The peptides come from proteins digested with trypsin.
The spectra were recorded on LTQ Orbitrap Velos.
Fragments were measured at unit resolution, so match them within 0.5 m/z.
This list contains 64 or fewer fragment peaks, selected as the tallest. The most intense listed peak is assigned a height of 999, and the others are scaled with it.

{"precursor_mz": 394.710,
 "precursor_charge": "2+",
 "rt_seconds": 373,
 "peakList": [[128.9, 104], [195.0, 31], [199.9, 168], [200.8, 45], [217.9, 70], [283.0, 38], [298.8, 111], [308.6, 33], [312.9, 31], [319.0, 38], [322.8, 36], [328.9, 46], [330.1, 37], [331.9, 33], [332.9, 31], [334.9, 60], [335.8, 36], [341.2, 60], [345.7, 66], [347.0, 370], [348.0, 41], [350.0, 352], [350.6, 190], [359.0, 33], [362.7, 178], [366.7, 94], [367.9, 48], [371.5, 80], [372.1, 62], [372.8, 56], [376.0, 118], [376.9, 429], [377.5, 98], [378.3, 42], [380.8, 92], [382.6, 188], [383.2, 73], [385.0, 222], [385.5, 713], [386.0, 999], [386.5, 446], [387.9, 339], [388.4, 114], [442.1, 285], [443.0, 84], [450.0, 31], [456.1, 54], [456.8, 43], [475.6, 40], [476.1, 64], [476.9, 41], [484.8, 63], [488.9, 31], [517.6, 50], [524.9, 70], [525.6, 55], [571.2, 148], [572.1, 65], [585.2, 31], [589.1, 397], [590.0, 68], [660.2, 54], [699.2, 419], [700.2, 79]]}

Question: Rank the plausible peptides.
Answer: AKLEEQA (very strong, 98%)

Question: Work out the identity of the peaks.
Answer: y2 = 217.9, y3 = 347.0, y5 = 589.1, b2 = 199.9, b4 = 442.1, b5 = 571.2, b6 = 699.2, b6++ or y6-H2O++ = 350.0, prec-H2O++ = 386.0, b4 13C = 443.0, y5 13C = 590.0

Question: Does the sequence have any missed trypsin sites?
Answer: Cleavage did not occur after K2; the total is 1.

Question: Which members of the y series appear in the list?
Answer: y2, y3 and y5.

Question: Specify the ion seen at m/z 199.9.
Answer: The peak at m/z 199.9 belongs to b2, i.e. the first 2 residues (AK), charge 1+.

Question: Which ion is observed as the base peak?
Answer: The ion prec-H2O++ accounts for m/z 386.0: the whole peptide after loss of water.